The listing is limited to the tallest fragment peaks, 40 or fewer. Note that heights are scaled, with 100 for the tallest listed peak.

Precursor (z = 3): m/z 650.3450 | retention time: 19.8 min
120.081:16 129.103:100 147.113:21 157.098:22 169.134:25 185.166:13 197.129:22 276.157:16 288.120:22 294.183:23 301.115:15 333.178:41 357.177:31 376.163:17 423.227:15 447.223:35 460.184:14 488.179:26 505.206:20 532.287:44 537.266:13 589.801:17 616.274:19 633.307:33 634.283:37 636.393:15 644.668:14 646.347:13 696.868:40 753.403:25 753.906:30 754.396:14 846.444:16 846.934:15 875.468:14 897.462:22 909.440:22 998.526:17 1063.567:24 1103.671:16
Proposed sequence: GVTGEITIDPNTHNPQKK - 90%
PTMs: none
Monoisotopic mass: 1948.0014 Da
Precursor mass error: +6.0 ppm
Backbone bonds with an ion: 8 of 17
Measured neutral mass: 1948.013 Da
Order not fixed by the main ion series: G1-V2, G4-E5, P10-K17
Peak assignments:
120.081 16 unassigned
129.103 100 a2
147.113 21 y1
157.098 22 b2
169.134 25 unassigned
185.166 13 unassigned
197.129 22 unassigned
276.157 16 unassigned
288.120 22 internal TGE
294.183 23 unassigned
301.115 15 unassigned
333.178 41 unassigned
357.177 31 unassigned
376.163 17 unassigned
423.227 15 unassigned
447.223 35 unassigned
460.184 14 unassigned
488.179 26 unassigned
505.206 20 unassigned
532.287 44 y9(2+)
537.266 13 unassigned
589.801 17 y10(2+)
616.274 19 unassigned
633.307 33 unassigned
634.283 37 unassigned
636.393 15 unassigned
644.668 14 precursor-NH3(3+)
646.347 13 y11(2+)
696.868 40 y12(2+)
753.403 25 y13(2+)
753.906 30 y13(2+) 13C
754.396 14 unassigned
846.444 16 y15(2+)
846.934 15 unassigned
875.468 14 unassigned
897.462 22 unassigned
909.440 22 unassigned
998.526 17 unassigned
1063.567 24 y9
1103.671 16 unassigned

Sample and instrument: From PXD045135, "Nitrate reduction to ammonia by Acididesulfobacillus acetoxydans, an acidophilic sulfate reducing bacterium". Sample: Acididesulfobacillus acetoxydans. Recorded for this sample: strain: DSM 29876; material: cells; medium: anoxic basal medium with glycerol and yeast extract; time: mid-exponential phase; treatment: sulfate as electron acceptor (20 mM sulfate). Protein digestion was performed with trypsin. MS instrument: Orbitrap Exploris 480 | fragmentation: HCD.